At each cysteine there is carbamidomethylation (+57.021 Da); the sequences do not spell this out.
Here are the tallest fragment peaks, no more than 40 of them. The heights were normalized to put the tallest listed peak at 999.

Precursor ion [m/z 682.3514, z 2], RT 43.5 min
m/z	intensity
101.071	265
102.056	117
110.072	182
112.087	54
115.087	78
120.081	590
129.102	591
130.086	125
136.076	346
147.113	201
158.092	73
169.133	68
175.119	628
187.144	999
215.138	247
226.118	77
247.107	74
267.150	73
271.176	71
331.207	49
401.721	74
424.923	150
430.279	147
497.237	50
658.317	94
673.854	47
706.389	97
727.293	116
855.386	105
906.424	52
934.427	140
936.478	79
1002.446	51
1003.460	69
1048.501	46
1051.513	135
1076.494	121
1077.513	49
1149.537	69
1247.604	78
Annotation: 175.119 y1 | 430.279 y4 | 706.389 y6 | 936.478 y8 | 1051.513 y9 | 658.317 b6 | 934.427 b8 | 1076.494 b10 | 158.092 y1-NH3 | 271.176 y2-NH3 | 1247.604 y11-NH3 | 129.102 a2 | 1048.501 a10 | 102.056 E immonium | 112.087 R-NH3 immonium | 120.081 F immonium
Candidate: VGRDTEFEAALR (secure, 99%)
Mods: none | Chemical formula: C58H94N18O20 | Share of listed intensity explained: 46% | Bond coverage: 6 of 11 | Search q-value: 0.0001 | Measured neutral mass: 1362.688 Da

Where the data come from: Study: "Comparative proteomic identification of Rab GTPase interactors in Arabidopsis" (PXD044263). The sample derives from Arabidopsis thaliana. The sample: strain: Col-0; material: roots; treatment: naphthyl acetic acid; dose: 5 µM; time: 3 days after treatment (17 days growth); medium: 0.3x Murashige and Skoog, 1% sucrose, liquid; extract: anti-GFP co-immunoprecipitation of crosslinked microsomes. Digestion: trypsin. Data acquired on Q Exactive.